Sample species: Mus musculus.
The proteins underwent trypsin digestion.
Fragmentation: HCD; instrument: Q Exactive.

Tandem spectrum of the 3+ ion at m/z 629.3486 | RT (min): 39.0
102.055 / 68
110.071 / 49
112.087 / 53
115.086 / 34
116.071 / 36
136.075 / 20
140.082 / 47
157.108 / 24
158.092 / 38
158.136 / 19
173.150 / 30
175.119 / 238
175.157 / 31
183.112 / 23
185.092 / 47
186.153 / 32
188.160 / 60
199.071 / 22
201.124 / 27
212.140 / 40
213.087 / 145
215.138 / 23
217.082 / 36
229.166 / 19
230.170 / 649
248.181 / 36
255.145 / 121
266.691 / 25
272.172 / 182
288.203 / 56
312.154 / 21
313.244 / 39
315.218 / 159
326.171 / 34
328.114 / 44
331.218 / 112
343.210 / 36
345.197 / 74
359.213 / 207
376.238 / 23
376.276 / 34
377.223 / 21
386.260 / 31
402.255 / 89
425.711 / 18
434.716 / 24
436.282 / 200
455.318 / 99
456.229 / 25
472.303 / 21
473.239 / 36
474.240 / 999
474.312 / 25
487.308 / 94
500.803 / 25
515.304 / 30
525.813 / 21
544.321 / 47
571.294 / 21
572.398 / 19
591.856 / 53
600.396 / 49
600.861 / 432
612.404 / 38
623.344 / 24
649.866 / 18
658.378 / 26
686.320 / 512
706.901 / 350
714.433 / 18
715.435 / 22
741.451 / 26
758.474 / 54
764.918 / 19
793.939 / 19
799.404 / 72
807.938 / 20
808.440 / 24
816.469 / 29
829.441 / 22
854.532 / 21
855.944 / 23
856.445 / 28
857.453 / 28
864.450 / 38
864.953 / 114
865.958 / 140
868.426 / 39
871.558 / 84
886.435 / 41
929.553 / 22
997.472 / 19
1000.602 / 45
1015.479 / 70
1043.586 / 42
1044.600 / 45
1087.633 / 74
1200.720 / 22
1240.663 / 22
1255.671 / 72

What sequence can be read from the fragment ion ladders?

The precursor ion at m/z 629.3486 carries charge 3+, so its neutral mass is 1885.024 Da.

Take water plus a proton (19.018) as the start and read the y series from the C-terminus:
y1 175.119: +156.101 = R
y2 272.172: +97.053 = P
y4 758.474: +486.302 = possibly E + K(+229.16)
y5 871.558: +113.084 = L/I
y6 1000.602: +129.044 = E
y7 1087.633: +87.031 = S
y8 1200.720: +113.087 = L/I
Spacing between the final y ion and MH+: 685.31 = unidentified residues

Stepping through the b ions from the N-terminus, beginning from a proton (1.007):
b1 359.213: +358.206 = E with the terminal +229.16
b2 474.240: +115.027 = D
b3 571.294: +97.054 = P
b4 686.320: +115.026 = D
b5 799.404: +113.084 = L/I
b6 886.435: +87.031 = S
b7 1015.479: +129.044 = E

Reading, N- to C-terminus: (+229.16)-EDPDLSEL{486.302}PR (unresolved stretches are given as masses). I and L are not distinguished.

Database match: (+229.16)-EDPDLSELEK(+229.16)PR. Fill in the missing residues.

486.302: EK(+229.16), 486.300 by calculation
Peptide mass: 1885.020 Da (calculated).

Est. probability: 99%
Explained peaks: 102.055 [immonium E] | 112.087 [immonium R-NH3] | 157.108 [y1-H2O] | 158.092 [y1-NH3] | 175.119 [y1] | 183.112 [int(LS-H2O)] | 185.092 [int(DP-CO)] | 199.071 [int(SE-H2O)] | 201.124 [int(LS)] | 213.087 [int(DP)] | 217.082 [int(SE)] | 230.170 [tag ion] | 255.145 [y2-NH3] | 272.172 [y2] | 315.218 [y3(2+)] | 326.171 [int(PDL)] | 328.114 [int(DPD)] | 331.218 [a1] | 359.213 [b1] | 436.282 [y5(2+)] | 455.318 [int(K(+229.16)P)] | 456.229 [b2-H2O] | 474.240 [b2] | 487.308 [int(EK(+229.16))] | 500.803 [y6(2+)] | 544.321 [y7(2+)] | 571.294 [b3] | 591.856 [y8-H2O(2+)] | 600.396 [int(LEK(+229.16))] | 600.861 [y8(2+)] | 612.404 [y3-NH3] | 623.344 [prec-H2O(3+)] | 649.866 [y9-NH3(2+)] | 658.378 [y9(2+)] | 686.320 [b4] | 706.901 [y10(2+)] | 741.451 [y4-NH3] | 758.474 [y4] | 799.404 [b5] | 807.938 [b10(2+)] | 808.440 [b10(2+) 13C] | 854.532 [y5-NH3] | 868.426 [b6-H2O] | 871.558 [y5] | 886.435 [b6] | 997.472 [b7-H2O] | 1000.602 [y6] | 1015.479 [b7] | 1087.633 [y7] | 1200.720 [y8]